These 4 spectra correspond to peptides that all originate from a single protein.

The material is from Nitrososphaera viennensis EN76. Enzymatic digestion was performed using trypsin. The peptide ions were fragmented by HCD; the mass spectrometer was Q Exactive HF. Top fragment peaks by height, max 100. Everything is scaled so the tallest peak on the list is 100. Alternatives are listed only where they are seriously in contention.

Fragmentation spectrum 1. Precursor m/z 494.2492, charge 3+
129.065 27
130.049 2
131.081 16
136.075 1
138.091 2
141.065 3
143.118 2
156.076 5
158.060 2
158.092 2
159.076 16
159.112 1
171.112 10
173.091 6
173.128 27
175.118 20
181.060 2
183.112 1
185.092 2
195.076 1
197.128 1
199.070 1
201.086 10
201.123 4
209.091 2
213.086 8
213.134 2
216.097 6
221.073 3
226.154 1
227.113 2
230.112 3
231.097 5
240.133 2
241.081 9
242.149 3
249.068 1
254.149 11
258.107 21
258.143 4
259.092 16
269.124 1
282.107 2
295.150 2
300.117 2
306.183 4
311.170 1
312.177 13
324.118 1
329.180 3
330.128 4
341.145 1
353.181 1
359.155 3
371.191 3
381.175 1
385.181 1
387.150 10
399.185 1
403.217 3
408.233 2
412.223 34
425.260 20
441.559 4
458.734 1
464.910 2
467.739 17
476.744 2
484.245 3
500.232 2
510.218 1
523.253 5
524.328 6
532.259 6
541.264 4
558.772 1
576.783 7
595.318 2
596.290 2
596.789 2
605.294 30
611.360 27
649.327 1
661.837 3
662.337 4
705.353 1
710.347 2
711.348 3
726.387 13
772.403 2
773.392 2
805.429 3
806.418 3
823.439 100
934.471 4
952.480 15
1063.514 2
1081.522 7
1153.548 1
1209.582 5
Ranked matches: {"ASIGAEEPDSVLHR": "firm"}
Peaks accounted for: y1 at 175.118 | y2 at 312.177 | y3 at 425.260 | y3++ at 213.134 | y4 at 524.328 | y5 at 611.360 | y5++ at 306.183 | y6 at 726.387 | y7 at 823.439 | y7++ at 412.223 | y8 at 952.480 | y8++ at 476.744 | y9 at 1081.522 | y9++ at 541.264 | y10++ at 576.783 | y11 at 1209.582 | y11++ at 605.294 | y12++ at 661.837 | y12+++ at 441.559 | y13++ at 705.353 | b2 at 159.076 | b4 at 329.180 | y1-NH3 at 158.092 | y2-NH3 at 295.150 | y3-NH3 at 408.233 | y7-H2O at 805.429 | y7-NH3 at 806.418 | y7-H2O++ at 403.217 | y8-H2O at 934.471 | y8-H2O++ at 467.739 | y9-H2O at 1063.514 | y9-H2O++ at 532.259 | y11-H2O++ at 596.290 | b2-H2O at 141.065 | b3-H2O at 254.149 | b4-H2O at 311.170 | a2 at 131.081 | internal GA at 129.065 | internal IG-CO at 143.118 | internal IG at 171.112 | internal AE-CO at 173.091 | internal SI-CO at 173.128 | internal SI-H2O at 183.112 | internal PD-CO at 185.092 | internal AE at 201.086 | internal SI at 201.123 | internal PD at 213.086 | internal EE-CO at 231.097 | internal SIG-H2O at 240.133 | internal EE-H2O at 241.081 | internal IGA at 242.149 | internal GAE at 258.107 | internal SIG at 258.143 | internal EE at 259.092 | internal PDS-H2O at 282.107 | internal PDS at 300.117 | internal AEE at 330.128 | internal IGAE at 371.191 | internal GAEE at 387.150 | internal PDSV at 399.185 | internal PDSVLH at 649.327 | y11-H2O++ M+1 at 596.789 | y12++ M+1 at 662.337

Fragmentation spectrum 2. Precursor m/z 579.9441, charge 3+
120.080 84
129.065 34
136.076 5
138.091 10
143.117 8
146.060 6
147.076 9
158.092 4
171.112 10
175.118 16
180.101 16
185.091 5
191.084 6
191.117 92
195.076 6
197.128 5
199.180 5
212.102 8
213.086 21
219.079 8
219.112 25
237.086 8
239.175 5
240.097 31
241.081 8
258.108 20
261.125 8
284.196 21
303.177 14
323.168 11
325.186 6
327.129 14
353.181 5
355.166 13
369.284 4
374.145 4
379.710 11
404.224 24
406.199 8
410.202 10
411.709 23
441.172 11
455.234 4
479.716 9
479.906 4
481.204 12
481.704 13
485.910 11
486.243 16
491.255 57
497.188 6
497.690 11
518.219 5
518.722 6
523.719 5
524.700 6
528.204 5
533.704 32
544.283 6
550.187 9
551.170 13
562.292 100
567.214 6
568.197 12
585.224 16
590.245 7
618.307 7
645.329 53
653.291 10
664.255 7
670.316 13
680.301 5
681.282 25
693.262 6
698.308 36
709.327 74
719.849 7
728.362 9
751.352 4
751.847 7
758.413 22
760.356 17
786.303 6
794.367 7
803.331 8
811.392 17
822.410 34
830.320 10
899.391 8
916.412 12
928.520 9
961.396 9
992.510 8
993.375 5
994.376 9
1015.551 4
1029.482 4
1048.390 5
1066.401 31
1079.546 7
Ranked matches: {"AFPDNNSGIIM(ox)ASTGAR": "firm"}
Peaks accounted for: y1 at 175.118 | y3 at 303.177 | y4 at 404.224 | y5 at 491.255 | y6 at 562.292 | y7 at 709.327 | y7++ at 355.166 | y8 at 822.410 | y8++ at 411.709 | y10 at 992.510 | y11 at 1079.546 | y15++ at 760.356 | b2 at 219.112 | b8 at 803.331 | b9 at 916.412 | y1-NH3 at 158.092 | y6-H2O at 544.283 | y7-CH4SO at 645.329 | y7-CH4SO++ at 323.168 | y8-CH4SO at 758.413 | y8-CH4SO++ at 379.710 | y10-CH4SO at 928.520 | y11-CH4SO at 1015.551 | y15-CH4SO++ at 728.362 | y15-H2O++ at 751.352 | y15-NH3++ at 751.847 | b5-NH3 at 528.204 | b8-NH3 at 786.303 | b9-NH3 at 899.391 | a2 at 191.117 | internal GA at 129.065 | internal GI-CO at 143.117 | internal GI at 171.112 | internal PD-CO at 185.091 | internal M(ox)A-CO at 191.084 | internal PD at 213.086 | internal M(ox)A at 219.079 | internal IM(ox) at 261.125 | internal GII at 284.196 | internal PDN at 327.129 | internal PDNN at 441.172 | internal PDNNSG at 585.224 | immonium F at 120.080

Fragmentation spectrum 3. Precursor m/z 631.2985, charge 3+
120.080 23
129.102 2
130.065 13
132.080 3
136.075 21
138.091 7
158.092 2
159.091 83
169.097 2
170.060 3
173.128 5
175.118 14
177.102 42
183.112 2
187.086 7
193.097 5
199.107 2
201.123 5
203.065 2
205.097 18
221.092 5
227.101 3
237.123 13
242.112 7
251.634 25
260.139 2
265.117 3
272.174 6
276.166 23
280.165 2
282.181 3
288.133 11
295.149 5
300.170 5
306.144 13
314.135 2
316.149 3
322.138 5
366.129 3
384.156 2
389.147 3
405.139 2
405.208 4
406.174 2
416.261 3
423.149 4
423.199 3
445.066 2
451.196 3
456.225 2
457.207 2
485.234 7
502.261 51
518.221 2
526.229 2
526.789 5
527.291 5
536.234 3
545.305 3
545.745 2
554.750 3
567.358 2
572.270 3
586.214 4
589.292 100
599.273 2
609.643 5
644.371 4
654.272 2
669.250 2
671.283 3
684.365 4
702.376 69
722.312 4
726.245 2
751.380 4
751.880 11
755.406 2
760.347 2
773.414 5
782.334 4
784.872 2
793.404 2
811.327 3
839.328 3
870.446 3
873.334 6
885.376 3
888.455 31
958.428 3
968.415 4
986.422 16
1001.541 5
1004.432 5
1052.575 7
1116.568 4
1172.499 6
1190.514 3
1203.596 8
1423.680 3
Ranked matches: {"GFTYGYSDLWLSPETR": "firm"}
Peaks accounted for: y1 at 175.118 | y2 at 276.166 | y3 at 405.208 | y4 at 502.261 | y4++ at 251.634 | y5 at 589.292 | y5++ at 295.149 | y6 at 702.376 | y7 at 888.455 | y8 at 1001.541 | y9 at 1116.568 | y10 at 1203.596 | y12 at 1423.680 | b2 at 205.097 | b3 at 306.144 | b5 at 526.229 | b9 at 1004.432 | b10 at 1190.514 | y1-NH3 at 158.092 | y4-NH3 at 485.234 | y5-NH3 at 572.270 | y6-H2O at 684.365 | y7-H2O at 870.446 | y13-H2O++ at 784.872 | b2-H2O at 187.086 | b3-H2O at 288.133 | b4-H2O at 451.196 | b6-H2O at 671.283 | b8-H2O at 873.334 | b9-H2O at 986.422 | b10-H2O at 1172.499 | a2 at 177.102 | internal LS-CO at 173.128 | internal LS-H2O at 183.112 | internal YG-CO at 193.097 | internal PE-CO at 199.107 | internal LS at 201.123 | internal SD at 203.065 | internal YG at 221.092 | internal PE at 227.101 | internal TY-CO at 237.123 | internal TY at 265.117 | internal LW-CO at 272.174 | internal LW at 300.170 | internal SPE at 314.135 | internal SDL at 316.149 | internal TYG at 322.138 | internal YSD at 366.129 | internal YGY at 384.156 | internal GYSD at 423.149 | immonium F at 120.080 | immonium Y at 136.075 | immonium W at 159.091

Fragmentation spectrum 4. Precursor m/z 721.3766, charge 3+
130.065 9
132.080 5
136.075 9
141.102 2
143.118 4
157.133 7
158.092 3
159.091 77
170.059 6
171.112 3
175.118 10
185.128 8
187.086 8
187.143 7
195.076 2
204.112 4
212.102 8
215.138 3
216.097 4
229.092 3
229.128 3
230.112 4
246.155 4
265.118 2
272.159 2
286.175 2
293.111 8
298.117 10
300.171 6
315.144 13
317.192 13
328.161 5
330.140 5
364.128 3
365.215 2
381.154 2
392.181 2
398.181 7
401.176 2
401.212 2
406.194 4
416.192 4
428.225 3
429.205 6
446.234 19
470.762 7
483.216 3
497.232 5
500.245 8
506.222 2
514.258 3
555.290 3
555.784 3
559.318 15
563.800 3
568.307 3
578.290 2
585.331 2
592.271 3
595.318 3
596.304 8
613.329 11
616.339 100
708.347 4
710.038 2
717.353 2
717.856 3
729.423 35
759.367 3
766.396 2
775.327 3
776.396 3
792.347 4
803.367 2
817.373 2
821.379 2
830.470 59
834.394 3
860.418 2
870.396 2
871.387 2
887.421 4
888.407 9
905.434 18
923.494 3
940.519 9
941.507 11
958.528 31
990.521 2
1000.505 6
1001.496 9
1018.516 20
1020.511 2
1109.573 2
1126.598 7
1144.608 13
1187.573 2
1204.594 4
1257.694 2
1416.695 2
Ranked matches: {"IATNNVYEIWQTLGIEAAR": "firm"}
Peaks accounted for: y1 at 175.118 | y2 at 246.155 | y3 at 317.192 | y4 at 446.234 | y5 at 559.318 | y6 at 616.339 | y7 at 729.423 | y7++ at 365.215 | y8 at 830.470 | y9 at 958.528 | y10 at 1144.608 | y11 at 1257.694 | b2 at 185.128 | b3 at 286.175 | b5 at 514.258 | b6 at 613.329 | b7 at 776.396 | b8 at 905.434 | b9 at 1018.516 | b10 at 1204.594 | y1-NH3 at 158.092 | y2-NH3 at 229.128 | y4-H2O at 428.225 | y4-NH3 at 429.205 | y9-H2O at 940.519 | y9-NH3 at 941.507 | y9-H2O++ at 470.762 | y10-H2O at 1126.598 | y10-H2O++ at 563.800 | y13-H2O++ at 766.396 | b5-NH3 at 497.232 | b6-H2O at 595.318 | b6-NH3 at 596.304 | b7-NH3 at 759.367 | b8-H2O at 887.421 | b8-NH3 at 888.407 | b9-H2O at 1000.505 | b9-NH3 at 1001.496 | b10-NH3 at 1187.573 | a2 at 157.133 | a6 at 585.331 | a9 at 990.521 | internal LG-CO at 143.118 | internal LG at 171.112 | internal TL-CO at 187.143 | internal QT-H2O at 212.102 | internal TL at 215.138 | internal TN at 216.097 | internal NN at 229.092 | internal QT at 230.112 | internal YE-CO at 265.118 | internal TLG at 272.159 | internal YE at 293.111 | internal IW at 300.171 | internal WQ at 315.144 | internal NNV at 328.161 | internal TNN at 330.140 | internal VYE at 392.181 | internal WQT-H2O at 398.181 | internal ATNN at 401.176 | internal YEI at 406.194 | internal WQT at 416.192 | internal NVYE at 506.222 | internal YEIW at 592.271 | immonium Y at 136.075 | immonium W at 159.091

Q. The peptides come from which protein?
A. Multifunctional fusion protein (rpoA, A0A060HJ87).

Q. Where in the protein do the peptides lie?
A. ASIGAEEPDSVLHR (651-664), GFTYGYSDLWLSPETR (693-708), AFPDNNSGIIMASTGAR (768-784), IATNNVYEIWQTLGIEAAR (1195-1213).

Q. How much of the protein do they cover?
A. The protein has 1322 residues and they cover 66 of them (5%).